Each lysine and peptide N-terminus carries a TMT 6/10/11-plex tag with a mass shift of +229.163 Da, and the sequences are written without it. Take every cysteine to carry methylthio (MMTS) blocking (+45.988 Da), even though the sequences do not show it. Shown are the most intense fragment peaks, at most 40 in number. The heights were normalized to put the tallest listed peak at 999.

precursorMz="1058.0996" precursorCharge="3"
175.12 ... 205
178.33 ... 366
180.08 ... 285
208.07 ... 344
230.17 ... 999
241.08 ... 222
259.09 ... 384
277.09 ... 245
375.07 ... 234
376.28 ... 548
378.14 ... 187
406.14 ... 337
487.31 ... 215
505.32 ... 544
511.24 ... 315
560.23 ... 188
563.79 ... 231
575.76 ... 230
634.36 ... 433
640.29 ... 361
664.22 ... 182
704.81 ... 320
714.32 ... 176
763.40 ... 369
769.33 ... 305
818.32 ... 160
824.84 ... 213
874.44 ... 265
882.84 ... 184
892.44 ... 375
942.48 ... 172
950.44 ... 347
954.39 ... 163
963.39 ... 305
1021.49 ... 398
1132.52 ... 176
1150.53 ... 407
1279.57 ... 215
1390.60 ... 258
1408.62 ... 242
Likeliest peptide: EEDEEEEEEEEEEEEEKEEEE
Est. probability: 85%
Chemical formula: C121[13C]8H192N24[15N]2O66 | Matched intensity: 48% | Bonds covered: 6 of 20 | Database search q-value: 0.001 | From protein: Peroxisome proliferator-activated receptor gamma coactivator 1-beta (Ppargc1b, Q8VHJ7) | Organism: Mus musculus | Measured neutral mass: 3171.277 Da | Cleavage: one end was not made by the enzyme | Order not shown by the fragments: E1-E11, K17-E21
Fragment ions:
892.44	y5
1021.49	y6 +E
511.24	y6^2
1150.53	y7 +E
575.76	y7^2
1279.57	y8 +E
640.29	y8^2
1408.62	y9 +E
704.81	y9^2
769.33	y10^2 +E
259.09	y2-H2O
874.44	y5-H2O
1132.52	y7-H2O
1390.60	y9-H2O
824.84	y11-H2O^2
954.39	y13-NH3^2
714.32	b4-H2O
230.17	tag ion

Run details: The sample analysed here came from Mus musculus. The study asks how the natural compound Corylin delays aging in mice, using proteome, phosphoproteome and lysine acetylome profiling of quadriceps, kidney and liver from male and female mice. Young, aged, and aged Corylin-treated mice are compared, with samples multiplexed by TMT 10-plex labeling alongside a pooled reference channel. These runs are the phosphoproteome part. Sample details: strain: C57BL/6J; material: quadriceps muscle; extract: TiO2 phosphopeptide enrichment (acetyl-lysine flow-through); sex: female; mixed groups: young, aged, aged + Corylin, pooled reference. The digesting enzyme was trypsin. What were the spectra measured on? Orbitrap Fusion Lumos.